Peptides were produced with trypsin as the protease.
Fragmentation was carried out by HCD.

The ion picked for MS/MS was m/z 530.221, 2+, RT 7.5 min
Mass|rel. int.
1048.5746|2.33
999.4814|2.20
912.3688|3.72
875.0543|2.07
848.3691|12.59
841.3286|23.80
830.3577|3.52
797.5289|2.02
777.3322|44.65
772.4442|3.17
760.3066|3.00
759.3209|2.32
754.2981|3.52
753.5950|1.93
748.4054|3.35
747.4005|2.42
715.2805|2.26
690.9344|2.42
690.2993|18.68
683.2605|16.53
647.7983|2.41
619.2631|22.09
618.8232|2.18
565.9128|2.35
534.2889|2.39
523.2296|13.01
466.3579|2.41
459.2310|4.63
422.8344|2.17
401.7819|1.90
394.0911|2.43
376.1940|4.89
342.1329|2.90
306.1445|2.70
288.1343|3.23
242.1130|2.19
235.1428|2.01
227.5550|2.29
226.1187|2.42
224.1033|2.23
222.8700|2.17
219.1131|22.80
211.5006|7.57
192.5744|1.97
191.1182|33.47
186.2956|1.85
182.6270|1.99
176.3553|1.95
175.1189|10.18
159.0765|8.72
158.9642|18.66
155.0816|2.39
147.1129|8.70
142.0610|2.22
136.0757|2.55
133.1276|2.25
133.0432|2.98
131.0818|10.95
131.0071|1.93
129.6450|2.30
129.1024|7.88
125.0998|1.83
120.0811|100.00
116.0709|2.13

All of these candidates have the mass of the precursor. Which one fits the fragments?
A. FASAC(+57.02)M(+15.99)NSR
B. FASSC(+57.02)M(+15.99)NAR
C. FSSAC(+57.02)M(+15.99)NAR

Chosen: A (FASAC(+57.02)M(+15.99)NSR). How many b and y ions match? 10 for A, 6 for B and 2 for C.

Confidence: very high, 99%
Fragment annotation: [(120.0811, "immonium F"), (131.0818, "int(AS-CO)"), (133.0432, "immonium C(cam)"), (159.0765, "int(AS)"), (175.1189, "y1"), (191.1182, "a2"), (219.1131, "b2"), (288.1343, "b3-H2O"), (306.1445, "b3"), (342.1329, "y5++"), (376.1940, "y3"), (459.2310, "y4-CH4SO"), (523.2296, "y4"), (619.2631, "y5-CH4SO"), (683.2605, "y5"), (690.2993, "y6-CH4SO"), (754.2981, "y6"), (777.3322, "y7-CH4SO"), (841.3286, "y7"), (848.3691, "y8-CH4SO"), (912.3688, "y8")]